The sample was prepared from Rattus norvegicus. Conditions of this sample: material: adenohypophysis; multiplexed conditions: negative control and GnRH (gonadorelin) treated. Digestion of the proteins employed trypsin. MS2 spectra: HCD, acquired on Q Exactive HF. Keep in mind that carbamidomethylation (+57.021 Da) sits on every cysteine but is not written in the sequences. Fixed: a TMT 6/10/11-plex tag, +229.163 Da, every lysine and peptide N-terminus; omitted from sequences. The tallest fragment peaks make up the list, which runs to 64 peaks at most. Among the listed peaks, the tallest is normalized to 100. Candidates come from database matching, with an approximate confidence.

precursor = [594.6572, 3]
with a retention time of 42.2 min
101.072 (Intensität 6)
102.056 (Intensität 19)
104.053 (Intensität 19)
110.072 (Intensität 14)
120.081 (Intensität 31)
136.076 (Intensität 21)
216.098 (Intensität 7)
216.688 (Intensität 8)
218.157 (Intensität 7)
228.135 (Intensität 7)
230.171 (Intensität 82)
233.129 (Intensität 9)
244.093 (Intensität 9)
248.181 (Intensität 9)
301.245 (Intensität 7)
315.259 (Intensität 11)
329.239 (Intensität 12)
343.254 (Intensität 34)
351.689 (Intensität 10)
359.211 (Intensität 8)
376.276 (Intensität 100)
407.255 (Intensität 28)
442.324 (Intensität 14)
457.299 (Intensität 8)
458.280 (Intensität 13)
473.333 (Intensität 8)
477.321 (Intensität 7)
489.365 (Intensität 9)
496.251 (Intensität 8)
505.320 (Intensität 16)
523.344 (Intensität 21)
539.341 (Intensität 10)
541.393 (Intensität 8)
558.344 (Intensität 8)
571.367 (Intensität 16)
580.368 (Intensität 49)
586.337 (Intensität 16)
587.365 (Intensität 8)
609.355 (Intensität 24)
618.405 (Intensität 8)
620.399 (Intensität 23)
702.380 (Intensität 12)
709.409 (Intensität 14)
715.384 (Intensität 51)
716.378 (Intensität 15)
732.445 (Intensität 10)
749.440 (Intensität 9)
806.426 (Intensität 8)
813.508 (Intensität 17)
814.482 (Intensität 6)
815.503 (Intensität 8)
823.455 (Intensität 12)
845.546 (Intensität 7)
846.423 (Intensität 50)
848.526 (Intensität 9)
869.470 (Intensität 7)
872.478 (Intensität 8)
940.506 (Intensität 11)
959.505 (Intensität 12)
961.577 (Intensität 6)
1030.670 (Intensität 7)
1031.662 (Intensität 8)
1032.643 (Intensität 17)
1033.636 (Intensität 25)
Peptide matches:
  VQEEMLNEGFK | confident
Elemental formula: C73[13C]8H130N16[15N]2O24S
Precursor mass error: +3.5 ppm
Intensity explained: 50%
Precursor neutral mass: 1780.950 Da
Residues the ladder does not order: none
Peak assignments:
101.072 (Intensität 6) <imm. Q>
102.056 (Intensität 19) <imm. E>
104.053 (Intensität 19) <imm. M>
110.072 (Intensität 14) <none>
120.081 (Intensität 31) <imm. F>
136.076 (Intensität 21) <none>
216.098 (Intensität 7) <none>
216.688 (Intensität 8) <none>
218.157 (Intensität 7) <none>
228.135 (Intensität 7) <none>
230.171 (Intensität 82) <cleaved tag>
233.129 (Intensität 9) <none>
244.093 (Intensität 9) <none>
248.181 (Intensität 9) <none>
301.245 (Intensität 7) <a1>
315.259 (Intensität 11) <none>
329.239 (Intensität 12) <b1>
343.254 (Intensität 34) <none>
351.689 (Intensität 10) <none>
359.211 (Intensität 8) <none>
376.276 (Intensität 100) <y1>
407.255 (Intensität 28) <none>
442.324 (Intensität 14) <none>
457.299 (Intensität 8) <b2>
458.280 (Intensität 13) <none>
473.333 (Intensität 8) <none>
477.321 (Intensität 7) <none>
489.365 (Intensität 9) <none>
496.251 (Intensität 8) <none>
505.320 (Intensität 16) <none>
523.344 (Intensität 21) <y2>
539.341 (Intensität 10) <none>
541.393 (Intensität 8) <none>
558.344 (Intensität 8) <a3>
571.367 (Intensität 16) <none>
580.368 (Intensität 49) <y3>
586.337 (Intensität 16) <b3>
587.365 (Intensität 8) <none>
609.355 (Intensität 24) <none>
618.405 (Intensität 8) <none>
620.399 (Intensität 23) <none>
702.380 (Intensität 12) <none>
709.409 (Intensität 14) <y4>
715.384 (Intensität 51) <b4>
716.378 (Intensität 15) <none>
732.445 (Intensität 10) <none>
749.440 (Intensität 9) <none>
806.426 (Intensität 8) <y5-NH3>
813.508 (Intensität 17) <none>
814.482 (Intensität 6) <none>
815.503 (Intensität 8) <none>
823.455 (Intensität 12) <y5>
845.546 (Intensität 7) <none>
846.423 (Intensität 50) <b5>
848.526 (Intensität 9) <none>
869.470 (Intensität 7) <none>
872.478 (Intensität 8) <none>
940.506 (Intensität 11) <none>
959.505 (Intensität 12) <b6>
961.577 (Intensität 6) <none>
1030.670 (Intensität 7) <none>
1031.662 (Intensität 8) <none>
1032.643 (Intensität 17) <none>
1033.636 (Intensität 25) <none>